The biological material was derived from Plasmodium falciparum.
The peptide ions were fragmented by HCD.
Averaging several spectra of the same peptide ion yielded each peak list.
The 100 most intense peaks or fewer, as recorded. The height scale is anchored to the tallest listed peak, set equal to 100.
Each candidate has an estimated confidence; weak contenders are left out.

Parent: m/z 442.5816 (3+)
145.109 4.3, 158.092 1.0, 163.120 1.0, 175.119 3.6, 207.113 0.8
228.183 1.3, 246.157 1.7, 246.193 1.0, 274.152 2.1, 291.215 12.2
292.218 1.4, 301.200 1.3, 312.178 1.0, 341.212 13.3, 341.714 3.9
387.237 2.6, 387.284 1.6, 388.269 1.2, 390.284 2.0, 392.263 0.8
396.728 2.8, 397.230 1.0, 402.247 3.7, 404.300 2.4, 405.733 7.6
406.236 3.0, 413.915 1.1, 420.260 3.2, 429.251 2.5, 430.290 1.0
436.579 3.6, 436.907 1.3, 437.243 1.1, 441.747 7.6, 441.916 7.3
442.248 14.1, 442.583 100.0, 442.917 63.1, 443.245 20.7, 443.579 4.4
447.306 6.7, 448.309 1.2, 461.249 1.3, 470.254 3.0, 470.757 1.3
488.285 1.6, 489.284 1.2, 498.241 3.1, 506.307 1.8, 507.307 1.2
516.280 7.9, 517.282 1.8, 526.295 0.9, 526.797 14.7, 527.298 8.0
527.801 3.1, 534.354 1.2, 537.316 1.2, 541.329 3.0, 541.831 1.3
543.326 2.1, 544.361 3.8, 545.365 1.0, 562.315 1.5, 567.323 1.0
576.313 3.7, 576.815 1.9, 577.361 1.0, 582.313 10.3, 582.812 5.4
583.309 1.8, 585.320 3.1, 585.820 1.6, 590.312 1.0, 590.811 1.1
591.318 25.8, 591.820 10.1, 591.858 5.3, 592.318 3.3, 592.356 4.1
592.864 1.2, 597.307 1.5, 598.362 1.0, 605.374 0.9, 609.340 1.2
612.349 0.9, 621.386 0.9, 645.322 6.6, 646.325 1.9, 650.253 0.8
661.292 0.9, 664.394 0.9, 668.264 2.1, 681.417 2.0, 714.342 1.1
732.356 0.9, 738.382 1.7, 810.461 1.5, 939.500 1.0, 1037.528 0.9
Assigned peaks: 175.119 = y(1) +R, 681.417 = y(4) +SFK[iTRAQ4plex], 341.212 = y(4)^2+, 810.461 = y(5) +E, 405.733 = y(5)^2+, 939.500 = y(6) +E, 470.254 = y(6)^2+, 526.797 = y(7)^2+ +L, 274.152 = b(1) +[iTRAQ4plex]-E, 387.237 = b(2) +L, 516.280 = b(3) +E, 645.322 = b(4) +E, 732.356 = b(5) +S, 576.313 = b(7)^2+ +FK[iTRAQ4plex], 158.092 = y(1)-NH3, 430.290 = y(2)-NH3, 577.361 = y(3)-NH3, 664.394 = y(4)-NH3, 396.728 = y(5)-H2O^2+, 461.249 = y(6)-H2O^2+, 714.342 = b(5)-H2O, 246.157 = a(1), 488.285 = a(3), 436.579 = p-H2O^3+, 436.907 = p-NH3^3+, 442.583 = p^3+, 507.307 = internal SFK[iTRAQ4plex], 145.109 = tag ion, 341.714 = y(4)^2+ isotope, 397.230 = y(5)-H2O^2+ isotope, 406.236 = y(5)^2+ isotope, 437.243 = p-NH3^3+ isotope, 442.917 = p^3+ isotope, 443.245 = p^3+ 2nd isotope, 443.579 = p^3+ 3rd isotope, 470.757 = y(6)^2+ isotope, 517.282 = b(3) isotope, 527.298 = y(7)^2+ isotope, 527.801 = y(7)^2+ 2nd isotope, 576.815 = b(7)^2+ isotope, 646.325 = b(4) isotope
Proposed peptide: [iTRAQ4plex]-ELEESFK[iTRAQ4plex]R
Confidence in the match: confident, 99%
Elemental formula: C53[13C]6H96N14[15N]2O18
Matched intensity: 62%
Bonds covered: 6 of 7